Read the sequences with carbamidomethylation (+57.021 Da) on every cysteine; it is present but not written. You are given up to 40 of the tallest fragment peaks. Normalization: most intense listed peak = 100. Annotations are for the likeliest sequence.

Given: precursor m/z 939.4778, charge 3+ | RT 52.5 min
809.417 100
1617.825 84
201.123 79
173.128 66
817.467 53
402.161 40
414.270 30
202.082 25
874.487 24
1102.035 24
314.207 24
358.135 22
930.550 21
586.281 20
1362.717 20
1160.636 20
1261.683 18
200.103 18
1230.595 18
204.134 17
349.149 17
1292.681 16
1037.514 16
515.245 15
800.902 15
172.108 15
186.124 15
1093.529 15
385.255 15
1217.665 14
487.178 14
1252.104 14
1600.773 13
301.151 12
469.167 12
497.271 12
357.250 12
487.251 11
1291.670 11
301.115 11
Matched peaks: [(204.134, "y2"), (414.270, "y4"), (1261.683, "y11"), (1617.825, "y14"), (809.417, "y14++"), (1037.514, "y19++"), (1102.035, "y20++"), (1252.104, "y23++"), (201.123, "b2"), (314.207, "b3"), (186.124, "y2-H2O"), (800.902, "y14-NH3++"), (1093.529, "y20-NH3++"), (497.271, "b5-H2O"), (173.128, "a2"), (202.082, "int SN"), (301.115, "int DNA"), (301.151, "int SNV"), (358.135, "int GDNA")]
Match: SLLSNVEGDNAVPMQHNNRPTQPLKG
Match confidence: 90%
Modified residues: none
Calculated monoisotopic mass: 2815.4035 Da
Precursor error: +2.9 ppm
Source protein: Carbonic anhydrase 1 (CA1, P00915)
Protein positions: 229-254
Organism: Homo sapiens
Residues the ladder does not order: S1-L2, S4-V6, G8-V12, P13-Q15, H16-Q22, P23-L24, K25-G26

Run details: Sample organism: Homo sapiens. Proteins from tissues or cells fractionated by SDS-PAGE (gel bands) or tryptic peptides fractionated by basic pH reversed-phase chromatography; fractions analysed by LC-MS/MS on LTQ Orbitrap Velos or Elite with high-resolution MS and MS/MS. Conditions of this sample: clinical group: histologically normal; time: adult; material: heart; extract: SDS-PAGE gel protein fractionation; method: gel fractionation, LTQ Orbitrap Elite; fraction: 16. Method used for fragmentation: HCD.